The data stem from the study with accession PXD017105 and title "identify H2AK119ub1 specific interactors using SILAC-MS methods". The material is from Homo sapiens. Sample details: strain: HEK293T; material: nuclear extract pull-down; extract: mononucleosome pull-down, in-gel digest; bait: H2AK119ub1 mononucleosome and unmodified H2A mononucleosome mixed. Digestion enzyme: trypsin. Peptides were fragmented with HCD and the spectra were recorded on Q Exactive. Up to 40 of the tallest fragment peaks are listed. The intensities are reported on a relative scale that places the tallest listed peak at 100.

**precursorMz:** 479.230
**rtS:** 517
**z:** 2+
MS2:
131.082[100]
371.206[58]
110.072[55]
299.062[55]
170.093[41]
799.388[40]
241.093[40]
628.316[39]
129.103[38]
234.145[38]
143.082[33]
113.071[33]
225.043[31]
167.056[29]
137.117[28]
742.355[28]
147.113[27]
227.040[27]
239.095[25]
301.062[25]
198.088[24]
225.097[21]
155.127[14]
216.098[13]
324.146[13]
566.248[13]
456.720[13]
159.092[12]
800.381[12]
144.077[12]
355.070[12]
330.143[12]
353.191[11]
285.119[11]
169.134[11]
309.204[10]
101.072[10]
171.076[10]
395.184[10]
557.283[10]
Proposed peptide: (+57.02)-TGNAWHSK [very likely]
Modifications: carbamidomethylation on the N-terminus
Molecular formula: C41H60N14O13
Share of listed intensity explained: 53%
Source protein: Poly [ADP-ribose] polymerase 1 (PARP1, P09874)
Neutral mass: 956.445 Da
Peak labels:
131.082 → a_1
371.206 → y_3
110.072 → imm(H)
799.388 → y_7
628.316 → y_5
129.103 → y_1-H2O
234.145 → y_2
742.355 → y_6
147.113 → y_1
198.088 → b_2-H2O
225.097 → int. HS
216.098 → b_2
324.146 → int. WH
159.092 → imm(W)
330.143 → b_3
353.191 → y_3-H2O
395.184 → int. AWH
557.283 → y_4